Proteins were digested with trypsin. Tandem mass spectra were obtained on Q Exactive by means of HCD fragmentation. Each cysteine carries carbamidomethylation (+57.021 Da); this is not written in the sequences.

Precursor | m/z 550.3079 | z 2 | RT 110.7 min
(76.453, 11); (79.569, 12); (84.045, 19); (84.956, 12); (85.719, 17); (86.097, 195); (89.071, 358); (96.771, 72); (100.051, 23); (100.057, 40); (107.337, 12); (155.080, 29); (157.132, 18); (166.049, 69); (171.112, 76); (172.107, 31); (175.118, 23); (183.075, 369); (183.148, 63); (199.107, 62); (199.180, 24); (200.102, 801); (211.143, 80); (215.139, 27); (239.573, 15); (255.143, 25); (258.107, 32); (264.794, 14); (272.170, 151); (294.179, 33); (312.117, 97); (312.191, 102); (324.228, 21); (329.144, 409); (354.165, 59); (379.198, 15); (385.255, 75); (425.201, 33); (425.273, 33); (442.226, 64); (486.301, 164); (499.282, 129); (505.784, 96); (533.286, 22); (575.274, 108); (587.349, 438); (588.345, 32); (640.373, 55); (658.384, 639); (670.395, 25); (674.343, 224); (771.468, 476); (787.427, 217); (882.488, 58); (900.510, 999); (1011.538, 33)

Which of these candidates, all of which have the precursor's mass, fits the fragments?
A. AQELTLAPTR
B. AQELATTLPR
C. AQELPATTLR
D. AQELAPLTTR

Select B (AQELATTLPR). The b and y ion matches total 7 for A, 12 for B, 7 for C and 9 for D.

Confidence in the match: very high
Peak annotations:
ion	m/z
y1	175.12
y2	272.17
y3	385.26
y4	486.30
y5	587.35
y5 2+	294.18
y6	658.38
y7	771.47
y8	900.51
b2	200.10
b3	329.14
b4	442.23
y2-NH3	255.14
y6-H2O	640.37
y9-NH3	1011.54
y9-H2O 2+	505.78
b2-NH3	183.08
b3-NH3	312.12
b4-NH3	425.20
a2	172.11
internal-LP-CO	183.15
internal-LP	211.14
internal-TL	215.14
internal-QE	258.11
internal-TLP	312.19
imm(E-H2O)	84.05
imm(L/I)	86.10